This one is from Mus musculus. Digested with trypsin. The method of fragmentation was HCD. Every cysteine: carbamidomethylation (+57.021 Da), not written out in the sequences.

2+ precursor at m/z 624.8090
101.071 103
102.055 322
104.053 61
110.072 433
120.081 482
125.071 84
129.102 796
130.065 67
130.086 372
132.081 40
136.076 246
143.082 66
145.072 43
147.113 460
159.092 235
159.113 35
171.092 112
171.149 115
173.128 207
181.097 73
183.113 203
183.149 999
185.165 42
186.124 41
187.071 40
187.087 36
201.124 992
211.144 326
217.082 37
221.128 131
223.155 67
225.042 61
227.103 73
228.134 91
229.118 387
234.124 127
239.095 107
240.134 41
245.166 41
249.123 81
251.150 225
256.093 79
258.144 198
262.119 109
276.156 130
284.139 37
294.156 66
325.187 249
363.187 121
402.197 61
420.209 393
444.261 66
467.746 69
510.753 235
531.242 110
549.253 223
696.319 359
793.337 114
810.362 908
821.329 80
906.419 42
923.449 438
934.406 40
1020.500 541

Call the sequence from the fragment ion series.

With m/z 624.8090 and charge 2+, the precursor has a neutral mass of 1247.603 Da.

y series | from C-terminus | start H2O + H+ (19.018):
y1 147.113: +128.095 = K
y2 276.156: +129.043 = E
y3 363.187: +87.031 = S
y4 420.209: +57.022 = G
y5 549.253: +129.044 = E
y6 696.319: +147.066 = F
y7 810.362: +114.043 = N
y8 923.449: +113.087 = L/I
y9 1020.500: +97.051 = P
The last y ion falls 228.11 short of MH+, which corresponds to a gap that may be D + L/I, or E + V, or M + P (this step gives no order)

So far the sequence reads [gap 228.11]PLNFEGSEK, with masses in place of the unread parts. L is written for L/I.

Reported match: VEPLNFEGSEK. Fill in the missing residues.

228.11 = VE (calculated 228.111)
The peptide's calculated mass is 1247.603 Da.

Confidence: confident, 99%
Labelled peaks: 102.06 [immonium E] | 120.08 [immonium F] | 129.10 [y1-H2O] | 130.09 [y1-NH3] | 147.11 [y1] | 183.15 [PL-CO internal] | 187.07 [EG internal] | 201.12 [a2] | 211.14 [PL internal] | 217.08 [SE internal] | 227.10 [EP internal] | 228.13 [LN internal] | 229.12 [b2] | 234.12 [NF-CO internal] | 258.14 [y2-H2O] | 262.12 [NF internal] | 276.16 [y2] | 325.19 [PLN internal] | 363.19 [y3] | 402.20 [y4-H2O] | 420.21 [y4] | 510.75 [y9^2] | 531.24 [y5-H2O] | 549.25 [y5] | 696.32 [y6] | 793.34 [y7-NH3] | 810.36 [y7] | 906.42 [y8-NH3] | 923.45 [y8] | 1020.50 [y9]